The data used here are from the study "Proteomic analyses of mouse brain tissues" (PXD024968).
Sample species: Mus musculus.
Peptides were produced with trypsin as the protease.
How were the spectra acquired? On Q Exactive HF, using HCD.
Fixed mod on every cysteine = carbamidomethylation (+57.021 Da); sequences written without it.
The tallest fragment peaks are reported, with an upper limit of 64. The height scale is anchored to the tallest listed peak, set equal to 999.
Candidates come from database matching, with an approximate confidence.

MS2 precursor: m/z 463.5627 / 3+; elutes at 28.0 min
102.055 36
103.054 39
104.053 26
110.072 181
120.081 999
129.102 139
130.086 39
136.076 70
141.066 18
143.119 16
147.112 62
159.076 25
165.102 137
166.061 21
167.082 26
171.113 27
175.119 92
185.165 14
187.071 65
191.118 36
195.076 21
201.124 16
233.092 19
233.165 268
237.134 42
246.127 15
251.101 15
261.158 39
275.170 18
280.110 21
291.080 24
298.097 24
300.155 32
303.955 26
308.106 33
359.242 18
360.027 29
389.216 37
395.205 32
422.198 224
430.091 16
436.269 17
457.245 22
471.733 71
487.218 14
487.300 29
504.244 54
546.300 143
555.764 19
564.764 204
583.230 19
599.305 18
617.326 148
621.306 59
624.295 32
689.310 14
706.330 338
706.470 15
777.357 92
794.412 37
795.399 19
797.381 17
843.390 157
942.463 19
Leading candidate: FLGEVHCGTNVR (99%)
Molecular formula: C59H93N19O18S
Calculated mass: 1387.6667 Da
Error: -0.3 ppm
Protein's organism: Mus musculus
Precursor neutral mass: 1387.666 Da
Labelled peaks:
102.055 36 imm. E
103.054 39 none
104.053 26 none
110.072 181 imm. H
120.081 999 imm. F
129.102 139 none
130.086 39 none
136.076 70 none
141.066 18 internal-GT-H2O
143.119 16 internal-LG-CO
147.112 62 none
159.076 25 internal-GT
165.102 137 none
166.061 21 none
167.082 26 none
171.113 27 internal-LG
175.119 92 y(1)
185.165 14 none
187.071 65 internal-GE
191.118 36 none
195.076 21 none
201.124 16 none
233.092 19 none
233.165 268 a(2)
237.134 42 internal-VH
246.127 15 none
251.101 15 none
261.158 39 b(2)
275.170 18 none
280.110 21 none
291.080 24 none
298.097 24 internal-HC
300.155 32 internal-LGE
303.955 26 none
308.106 33 none
359.242 18 none
360.027 29 none
389.216 37 none
395.205 32 none
422.198 224 b(7)^2+
430.091 16 none
436.269 17 none
457.245 22 none
471.733 71 y(8)^2+
487.218 14 none
487.300 29 none
504.244 54 none
546.300 143 b(5)
555.764 19 y(10)-H2O^2+
564.764 204 y(10)^2+
583.230 19 none
599.305 18 none
617.326 148 none
621.306 59 y(11)^2+
624.295 32 none
689.310 14 y(6)-NH3
706.330 338 y(6)
706.470 15 none
777.357 92 none
794.412 37 none
795.399 19 none
797.381 17 none
843.390 157 b(7)
942.463 19 y(8)
Further peaks fit a co-eluting peptide: FCLDNGAK (2+, m/z 462.72): 147.112 = y(1) | 275.170 = y(3) | 308.106 = b(2) | 389.216 = y(4) | 504.244 = y(5) | 617.326 = y(6) | 777.357 = y(7)